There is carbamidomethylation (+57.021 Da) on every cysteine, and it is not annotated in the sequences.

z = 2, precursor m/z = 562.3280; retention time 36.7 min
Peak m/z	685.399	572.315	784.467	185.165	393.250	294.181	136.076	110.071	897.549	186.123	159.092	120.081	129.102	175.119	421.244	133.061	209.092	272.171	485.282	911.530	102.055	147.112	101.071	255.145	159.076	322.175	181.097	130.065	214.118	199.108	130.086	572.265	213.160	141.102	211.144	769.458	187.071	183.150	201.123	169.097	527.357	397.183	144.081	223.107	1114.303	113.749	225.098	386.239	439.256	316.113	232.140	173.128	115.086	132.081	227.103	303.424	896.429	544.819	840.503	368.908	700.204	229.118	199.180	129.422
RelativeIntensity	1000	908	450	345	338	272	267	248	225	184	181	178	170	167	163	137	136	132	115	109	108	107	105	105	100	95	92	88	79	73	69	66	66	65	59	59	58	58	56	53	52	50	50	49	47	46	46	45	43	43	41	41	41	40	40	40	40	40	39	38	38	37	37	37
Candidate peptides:
  EPIVISNVPR (near certain)
Modifications: none | Monoisotopic mass: 1122.6397 Da | Explained intensity: 56% | Bond coverage: 7 of 9 | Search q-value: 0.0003 | Source protein: Isocitrate dehydrogenase [NADP] 1 (icd-1, P9WKL1) | Location: 113-122 | Species: Mycobacterium tuberculosis
Explained peaks:
mz,ion
685.40,y6
572.32,y5
784.47,y7
185.17,internal IV-CO
897.55,y8
186.12,internal NV-CO
175.12,y1
421.24,b4-H2O
209.09,b2-H2O
272.17,y2
485.28,y4
102.06,a1
255.15,y2-NH3
322.18,b3-H2O
214.12,internal NV
199.11,a2
213.16,internal IV
211.14,internal PI
183.15,internal PI-CO
201.12,internal IS
439.26,b4
173.13,internal IS-CO
227.10,b2

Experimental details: The study covers Homo sapiens and Mycobacterium tuberculosis H37Rv. Sample details: material: exhaled breath condensate; extract: total protein, trypsin digest. Digestion: trypsin. Mass spectrometer used: Q Exactive HF-X.